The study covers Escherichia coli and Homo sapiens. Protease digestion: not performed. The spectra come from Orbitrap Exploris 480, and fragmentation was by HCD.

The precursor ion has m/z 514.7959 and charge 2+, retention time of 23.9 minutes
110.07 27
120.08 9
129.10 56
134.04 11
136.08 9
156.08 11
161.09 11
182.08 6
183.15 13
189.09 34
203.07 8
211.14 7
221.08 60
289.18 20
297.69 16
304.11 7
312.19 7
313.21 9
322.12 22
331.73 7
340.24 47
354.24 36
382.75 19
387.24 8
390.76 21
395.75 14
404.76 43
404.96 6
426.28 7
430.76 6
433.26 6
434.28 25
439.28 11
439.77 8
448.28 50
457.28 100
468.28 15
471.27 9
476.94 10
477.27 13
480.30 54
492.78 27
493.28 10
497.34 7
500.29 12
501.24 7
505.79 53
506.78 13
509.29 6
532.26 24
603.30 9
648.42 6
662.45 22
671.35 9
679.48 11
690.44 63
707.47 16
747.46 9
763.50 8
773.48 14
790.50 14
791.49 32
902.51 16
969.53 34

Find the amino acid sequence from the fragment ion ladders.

The uncharged mass of the precursor at m/z 514.7959 (2+) is 1027.577 Da.

Start at 19.018 (water plus a proton) and follow the y series from the C-terminus:
y1 134.04: +115.02 = D
y2 221.08: +87.04 = S
y3 322.12: +101.04 = T
y5 532.26: +210.14 = possibly L/I + P
y6 603.30: +71.04 = A
From the final y ion to the whole peptide (MH+): 425.28 = an unread stretch

b fragments, read from the N-terminus, starting with one proton (1.007):
b2 313.21: +312.20 = possibly R + R
b4 497.34: +184.13 = possibly A + L/I
b6 707.47: +210.13 = possibly L/I + P
The gap from the last b ion to the whole peptide (MH+, less water) is 303.10, which corresponds to an unread stretch

b 313.21 plus y 603.30 differs from the neutral mass plus two protons by 113.08 = L/I

What the steps support is <gap 312.20>LA<gap 210.13>TSD; they leave the rest open. I and L are not distinguished.

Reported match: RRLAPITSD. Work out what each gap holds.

RR weighs 312.202, for the gap of 312.20.
PI weighs 210.137, for the gap of 210.13.
The peptide's calculated mass is 1027.577 Da.

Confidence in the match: high
Explained peaks: 134.04 is y1; 161.09 is internal TS-CO; 183.15 is internal PI-CO; 189.09 is internal TS; 203.07 is y2-H2O; 211.14 is internal PI; 221.08 is y2; 289.18 is b5-NH3++; 297.69 is b5++; 304.11 is y3-H2O; 312.19 is internal PIT; 313.21 is b2; 322.12 is y3; 354.24 is b6++; 395.75 is b7-H2O++; 404.76 is b7++; 439.28 is b8-H2O++; 448.28 is b8++; 480.30 is b4-NH3; 497.34 is b4; 505.79 is precursor-H2O++; 532.26 is y5; 603.30 is y6; 690.44 is b6-NH3; 707.47 is b6; 790.50 is b7-H2O; 791.49 is b7-NH3